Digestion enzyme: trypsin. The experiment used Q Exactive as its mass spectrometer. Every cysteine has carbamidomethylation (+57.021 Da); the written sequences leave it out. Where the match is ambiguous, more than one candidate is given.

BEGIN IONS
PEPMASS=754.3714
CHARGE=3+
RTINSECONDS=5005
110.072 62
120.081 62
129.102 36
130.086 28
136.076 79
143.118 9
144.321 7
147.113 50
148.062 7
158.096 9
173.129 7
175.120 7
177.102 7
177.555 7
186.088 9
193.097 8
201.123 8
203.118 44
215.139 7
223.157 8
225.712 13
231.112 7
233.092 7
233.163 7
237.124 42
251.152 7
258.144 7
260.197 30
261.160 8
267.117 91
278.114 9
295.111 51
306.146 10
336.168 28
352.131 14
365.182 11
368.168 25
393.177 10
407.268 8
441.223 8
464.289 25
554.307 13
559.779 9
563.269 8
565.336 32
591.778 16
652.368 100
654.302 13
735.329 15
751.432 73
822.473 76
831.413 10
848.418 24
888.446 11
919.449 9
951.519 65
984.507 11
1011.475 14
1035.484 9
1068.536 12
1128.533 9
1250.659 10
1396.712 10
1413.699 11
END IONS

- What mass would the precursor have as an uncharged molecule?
  Taking the proton mass 1.00728 off the m/z and then multiplying by 3 gives 2260.092 Da.

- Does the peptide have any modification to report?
  Yes, it has oxidation on M1.

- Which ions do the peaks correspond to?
  147.113 [y1 +K]; 260.197 [y2 +I]; 407.268 [y3 +F]; 464.289 [y4 +G]; 565.336 [y5 +T]; 652.368 [y6 +S]; 751.432 [y7 +V]; 822.473 [y8 +A]; 951.519 [y9 +E]; 1413.699 [y13]; 295.111 [b2 +M(ox)F]; 352.131 [b3 +G]; 735.329 [b6 +FVH]; 368.168 [b6^2]; 848.418 [b7 +L]; 1011.475 [b8 +Y]; 563.269 [b9^2 +N]; 591.778 [b10^2 +G]; 129.102 [y1-18]; 130.086 [y1-17]; 231.112 [b2-64]; 267.117 [a2]; 186.088 [internal-GQ]; 223.157 [internal-HL-28]; 233.163 [internal-FI-28]; 251.152 [internal-HL]; 258.144 [internal-AVS]; 261.160 [internal-FI]; 278.114 [internal-YN]; 306.146 [internal-TGF]; 393.177 [internal-STGF]; 441.223 [internal-GFVH]; 110.072 [immonium H]; 120.081 [immonium F]; 136.076 [immonium Y]

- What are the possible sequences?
  M(ox)FGFVHLYNGQEAVSTGFIK
Estimated probability: 99%

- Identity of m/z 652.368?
  The identity of the m/z 652.368 peak is y6: the last 6 residues (STGFIK), charge 1+.